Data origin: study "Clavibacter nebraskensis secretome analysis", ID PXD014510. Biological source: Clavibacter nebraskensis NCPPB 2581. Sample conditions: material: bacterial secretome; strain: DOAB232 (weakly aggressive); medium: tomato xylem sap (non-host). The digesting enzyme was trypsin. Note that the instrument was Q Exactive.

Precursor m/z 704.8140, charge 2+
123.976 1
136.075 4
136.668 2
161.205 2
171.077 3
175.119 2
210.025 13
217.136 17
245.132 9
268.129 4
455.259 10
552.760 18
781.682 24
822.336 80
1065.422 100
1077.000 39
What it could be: {"MLVNESMDDAQR": "probable, 90%"}
PTMs: none | Theoretical neutral mass: 1407.6122 Da | Precursor mass error: +0.8 ppm | Bonds covered: 4 of 11 | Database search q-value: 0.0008 | From protein: Catalase (katA, A0AAI8ZGQ4) | Organism: Clavibacter nebraskensis | Neutral mass: 1407.613 Da
Fragment matches:
y1+: 175.119
y7+: 822.336
y9+: 1065.422
b2+: 245.132
a2+: 217.136